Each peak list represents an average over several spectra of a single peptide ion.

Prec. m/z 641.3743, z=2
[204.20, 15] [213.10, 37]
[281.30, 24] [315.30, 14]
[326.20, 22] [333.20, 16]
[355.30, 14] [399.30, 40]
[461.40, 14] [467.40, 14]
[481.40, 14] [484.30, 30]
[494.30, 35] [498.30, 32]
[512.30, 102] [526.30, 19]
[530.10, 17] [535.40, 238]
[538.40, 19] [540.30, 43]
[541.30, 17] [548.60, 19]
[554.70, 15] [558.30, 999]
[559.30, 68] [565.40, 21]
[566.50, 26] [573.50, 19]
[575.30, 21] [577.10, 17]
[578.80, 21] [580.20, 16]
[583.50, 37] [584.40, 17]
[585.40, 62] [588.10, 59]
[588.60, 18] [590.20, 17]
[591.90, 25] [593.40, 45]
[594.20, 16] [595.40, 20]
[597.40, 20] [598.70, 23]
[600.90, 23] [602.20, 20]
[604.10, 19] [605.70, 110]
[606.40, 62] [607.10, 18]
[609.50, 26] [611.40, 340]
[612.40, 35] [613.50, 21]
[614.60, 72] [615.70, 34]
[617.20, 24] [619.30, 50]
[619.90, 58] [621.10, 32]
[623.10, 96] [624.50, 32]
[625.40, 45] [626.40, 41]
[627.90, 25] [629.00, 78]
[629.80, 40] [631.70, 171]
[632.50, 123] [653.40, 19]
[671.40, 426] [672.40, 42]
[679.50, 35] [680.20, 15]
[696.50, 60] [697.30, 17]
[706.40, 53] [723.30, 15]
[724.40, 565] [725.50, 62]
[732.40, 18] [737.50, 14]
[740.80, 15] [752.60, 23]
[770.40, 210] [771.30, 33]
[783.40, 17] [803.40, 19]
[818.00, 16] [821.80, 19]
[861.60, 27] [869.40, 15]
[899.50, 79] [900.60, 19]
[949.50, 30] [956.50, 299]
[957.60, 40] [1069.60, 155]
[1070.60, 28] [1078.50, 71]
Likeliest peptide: VLIGEVIPQEGK
Estimated confidence: secure
Modified residues: none | Elemental formula: C58H100N14O18 | Matched intensity: 64% | Cleavages seen: 7 of 11 | Protein: mRNA export factor elf1 (elf1, O14134) | Protein positions: 738-749 | Species: Schizosaccharomyces pombe
Explained peaks:
- 558.30: y5
- 671.40: y6
- 770.40: y7
- 899.50: y8
- 956.50: y9
- 1069.60: y10
- 535.40: y10^2
- 213.10: b2
- 326.20: b3
- 512.30: b5
- 611.40: b6
- 724.40: b7
- 949.50: b9
- 540.30: y5-H2O
- 494.30: b5-H2O
- 593.40: b6-H2O
- 706.40: b7-H2O
- 484.30: a5
- 696.50: a7
- 559.30: y5 13C
- 612.40: b6 13C
- 672.40: y6 13C
- 725.50: b7 13C
- 771.30: y7 13C
- 900.60: y8 13C
- 957.60: y9 13C
- 1070.60: y10 13C

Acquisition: In terms of species, the sample is from Schizosaccharomyces pombe. Ion dissociation was performed by CID. Fragment masses are of low resolution, good to about 0.5 m/z.